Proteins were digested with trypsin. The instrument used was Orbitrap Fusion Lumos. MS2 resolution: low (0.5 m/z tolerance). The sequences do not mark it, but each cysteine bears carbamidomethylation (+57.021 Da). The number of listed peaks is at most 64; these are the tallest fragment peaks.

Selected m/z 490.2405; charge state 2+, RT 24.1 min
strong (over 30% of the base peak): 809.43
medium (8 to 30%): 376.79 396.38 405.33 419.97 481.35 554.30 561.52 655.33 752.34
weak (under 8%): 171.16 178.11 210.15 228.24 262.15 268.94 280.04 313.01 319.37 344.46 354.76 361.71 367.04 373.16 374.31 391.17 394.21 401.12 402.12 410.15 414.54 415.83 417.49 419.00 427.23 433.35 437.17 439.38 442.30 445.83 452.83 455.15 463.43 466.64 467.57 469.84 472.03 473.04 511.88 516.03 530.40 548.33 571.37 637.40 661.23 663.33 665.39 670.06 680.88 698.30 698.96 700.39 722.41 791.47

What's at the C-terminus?
K, that is, lysine.

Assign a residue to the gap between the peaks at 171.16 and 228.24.
Spacing 57.08 -> glycine (G), residue mass 57.02.

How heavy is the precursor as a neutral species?
Taking the proton mass 1.00728 off the m/z and then multiplying by 2 gives 978.466 Da.

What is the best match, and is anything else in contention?
GIGPTYEDK
Match confidence: secure, 99%
Next best: n/a

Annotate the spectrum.
  171.16 b2
  210.15 b3-H2O
  228.24 b3
  262.15 y2
  373.16 y3-H2O
  376.79 y6^2+
  391.17 y3
  396.38 y7-H2O^2+
  405.33 y7^2+
  481.35 parent-H2O^2+
  554.30 y4
  571.37 b6-H2O
  637.40 y5-H2O
  655.33 y5
  700.39 b7-H2O
  752.34 y6
  791.47 y7-H2O
  809.43 y7

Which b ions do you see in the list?
b2 and b3.

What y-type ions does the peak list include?
y2, y3, y4, y5, y6 and y7.

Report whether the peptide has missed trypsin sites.
No missed sites.